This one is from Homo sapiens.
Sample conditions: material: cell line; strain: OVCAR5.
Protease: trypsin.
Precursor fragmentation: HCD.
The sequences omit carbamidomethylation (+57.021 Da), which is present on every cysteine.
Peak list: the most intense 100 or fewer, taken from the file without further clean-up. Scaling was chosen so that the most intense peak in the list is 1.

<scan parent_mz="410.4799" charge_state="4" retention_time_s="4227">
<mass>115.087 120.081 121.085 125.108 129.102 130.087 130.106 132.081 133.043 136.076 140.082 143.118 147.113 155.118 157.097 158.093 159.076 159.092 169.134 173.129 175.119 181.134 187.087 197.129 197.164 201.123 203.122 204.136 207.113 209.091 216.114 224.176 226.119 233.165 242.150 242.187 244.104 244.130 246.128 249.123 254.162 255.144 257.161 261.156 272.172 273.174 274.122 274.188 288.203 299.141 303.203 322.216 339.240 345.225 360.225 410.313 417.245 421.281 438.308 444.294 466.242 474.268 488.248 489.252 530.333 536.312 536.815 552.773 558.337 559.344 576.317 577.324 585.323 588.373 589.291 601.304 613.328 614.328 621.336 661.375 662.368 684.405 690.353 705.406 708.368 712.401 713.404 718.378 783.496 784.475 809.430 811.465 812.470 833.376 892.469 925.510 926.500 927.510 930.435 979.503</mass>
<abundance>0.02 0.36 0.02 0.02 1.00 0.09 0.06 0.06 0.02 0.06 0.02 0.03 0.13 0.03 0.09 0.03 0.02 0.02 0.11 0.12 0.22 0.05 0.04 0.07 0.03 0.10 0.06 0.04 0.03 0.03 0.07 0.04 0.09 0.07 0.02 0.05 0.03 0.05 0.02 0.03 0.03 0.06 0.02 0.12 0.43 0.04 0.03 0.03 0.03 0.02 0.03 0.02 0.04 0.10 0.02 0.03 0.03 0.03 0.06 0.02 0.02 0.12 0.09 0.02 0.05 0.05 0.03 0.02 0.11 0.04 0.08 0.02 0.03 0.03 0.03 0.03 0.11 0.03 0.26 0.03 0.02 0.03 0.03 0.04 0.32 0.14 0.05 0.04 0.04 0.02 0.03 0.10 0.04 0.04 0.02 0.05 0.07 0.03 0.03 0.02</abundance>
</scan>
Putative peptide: KIPVPPRDFTSEPR
Certainty: firm
Chemical formula: C74H119N21O21 | Precursor error: +0.9 ppm | Explained intensity: 25% | Bond coverage: 8 of 13 | Measured neutral mass: 1637.890 Da | Order taken from the database: K1-I2, P6-F9, S11-E12
Peak assignments: 175.12 y1+, 272.17 y2+, 488.25 y4+, 589.29 y5+, 552.77 y9++, 601.30 y10++, 242.19 b2+, 339.24 b3+, 438.31 b4+, 158.09 y1-NH3+, 254.16 y2-H2O+, 255.14 y2-NH3+, 833.38 y7-H2O+, 690.35 y12-H2O++, 224.18 b2-H2O+, 322.22 b3-NH3+, 421.28 b4-NH3+, 410.31 a4+, 466.24 PPRD internal, 120.08 imm. F, 121.09 imm. F M+1, 273.17 y2+ M+1, 489.25 y4+ M+1